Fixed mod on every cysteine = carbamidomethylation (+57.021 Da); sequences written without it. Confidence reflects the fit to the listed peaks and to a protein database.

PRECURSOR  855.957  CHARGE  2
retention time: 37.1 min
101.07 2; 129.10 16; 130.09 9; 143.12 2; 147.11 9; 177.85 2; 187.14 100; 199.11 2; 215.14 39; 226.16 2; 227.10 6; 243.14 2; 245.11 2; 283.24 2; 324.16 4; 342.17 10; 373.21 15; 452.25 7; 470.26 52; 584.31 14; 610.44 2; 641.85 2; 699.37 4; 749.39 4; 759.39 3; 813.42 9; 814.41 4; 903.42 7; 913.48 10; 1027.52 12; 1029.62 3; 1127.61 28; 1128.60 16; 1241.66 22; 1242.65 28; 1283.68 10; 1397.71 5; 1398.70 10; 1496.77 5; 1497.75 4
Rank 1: TIVDTNIRVDNPPEK 99%
PTMs: none
Backbone bonds with an ion: 7 of 14
Source protein: Efflux RND transporter periplasmic adaptor subunit (FUT82_12195, A0A0B7GRZ7)
Protein positions: 234-248
Observed mass: 1709.899 Da
Order taken from the database: T1-I2, T5-D10, P13-E14
Identified fragments:
187.14	a2
470.26	y4
215.14	b2
1127.61	b10
1241.66	b11
129.10	y1-H2O
373.21	y3
584.31	y5
147.11	y1
130.09	y1-NH3
452.25	y4-H2O
227.10	int PE
1397.71	y12
1496.77	y13
699.37	y12^2
324.16	int PPE
641.85	y11^2
199.11	int PE-CO

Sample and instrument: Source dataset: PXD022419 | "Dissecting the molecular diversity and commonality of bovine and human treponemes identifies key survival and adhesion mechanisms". Sample conditions: material: cell pellet. The digestion used trypsin. What were the spectra measured on? Q Exactive.